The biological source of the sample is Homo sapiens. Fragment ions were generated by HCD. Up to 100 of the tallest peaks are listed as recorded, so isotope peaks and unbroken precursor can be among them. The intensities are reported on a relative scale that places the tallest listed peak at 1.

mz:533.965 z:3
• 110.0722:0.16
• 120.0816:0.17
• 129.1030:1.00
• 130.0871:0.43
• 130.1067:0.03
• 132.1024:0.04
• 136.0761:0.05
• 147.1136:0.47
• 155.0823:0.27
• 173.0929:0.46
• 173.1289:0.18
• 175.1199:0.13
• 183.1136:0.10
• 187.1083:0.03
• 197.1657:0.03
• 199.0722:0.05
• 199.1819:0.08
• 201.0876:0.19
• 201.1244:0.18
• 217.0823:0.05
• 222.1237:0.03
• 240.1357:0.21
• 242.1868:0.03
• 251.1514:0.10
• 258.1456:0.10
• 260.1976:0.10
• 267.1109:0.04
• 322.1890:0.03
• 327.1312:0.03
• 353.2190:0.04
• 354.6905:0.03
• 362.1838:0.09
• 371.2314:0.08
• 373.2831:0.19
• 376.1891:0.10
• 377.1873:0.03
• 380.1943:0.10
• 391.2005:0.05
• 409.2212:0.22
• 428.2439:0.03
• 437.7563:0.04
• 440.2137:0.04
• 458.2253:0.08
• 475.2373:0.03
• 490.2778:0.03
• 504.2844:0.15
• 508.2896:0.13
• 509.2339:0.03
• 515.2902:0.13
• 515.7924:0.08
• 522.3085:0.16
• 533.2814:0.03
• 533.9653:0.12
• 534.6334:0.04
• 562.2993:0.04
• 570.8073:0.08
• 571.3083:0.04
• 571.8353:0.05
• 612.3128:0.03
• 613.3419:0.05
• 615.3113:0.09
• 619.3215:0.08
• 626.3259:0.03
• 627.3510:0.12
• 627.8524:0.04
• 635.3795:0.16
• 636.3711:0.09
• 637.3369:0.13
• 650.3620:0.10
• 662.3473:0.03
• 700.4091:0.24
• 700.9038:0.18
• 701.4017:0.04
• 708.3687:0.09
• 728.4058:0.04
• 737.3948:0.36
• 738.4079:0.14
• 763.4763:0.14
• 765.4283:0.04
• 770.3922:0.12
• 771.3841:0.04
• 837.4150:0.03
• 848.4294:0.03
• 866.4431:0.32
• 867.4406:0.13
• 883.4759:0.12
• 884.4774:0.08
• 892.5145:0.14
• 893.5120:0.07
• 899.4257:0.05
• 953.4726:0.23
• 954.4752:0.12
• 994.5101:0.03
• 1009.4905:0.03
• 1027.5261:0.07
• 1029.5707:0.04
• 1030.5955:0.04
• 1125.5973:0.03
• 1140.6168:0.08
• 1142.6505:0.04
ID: AEKELHEKFDLLK [confident, 99%]
Formula: C73H118N18O22 | Monoisotopic mass: 1598.8668 Da | Share of listed intensity explained: 52% | Protein: Septin-11 (SEPTIN11, Q9NVA2) | Residues whose order the peaks leave open: A1-E2, K3-E4, F9-D10
Labelled peaks: imm. H at 110.0722, imm. F at 120.0816, y1-H2O at 129.1030, y1-NH3 at 130.0871, y1-H2O+i at 130.1067, y1 at 147.1136, a2 at 173.0929, b2 at 201.0876, y2-H2O at 242.1868, y2 at 260.1976, int KEL-H2O at 353.2190, b6²⁺ at 354.6905, int ELH-H2O at 362.1838, int KEL at 371.2314, y3 at 373.2831, int FDL at 376.1891, int ELH at 380.1943, int KFD at 391.2005, y7-H2O²⁺ at 437.7563, b4-H2O at 440.2137, b4 at 458.2253, int KFDL at 504.2844, int KELH at 508.2896, int ELHE at 509.2339, y8²⁺ at 515.2902, y8²⁺+i at 515.7924, precursor³⁺ at 533.9653, y9²⁺ at 571.8353, y10-H2O²⁺ at 627.3510, y10-H2O²⁺+i at 627.8524, y5 at 635.3795, b11-NH3²⁺ at 662.3473, y11²⁺ at 700.4091, b6 at 708.3687, y6 at 763.4763, b7 at 837.4150, y7 at 892.5145, y7+i at 893.5120, y8 at 1029.5707, y9 at 1142.6505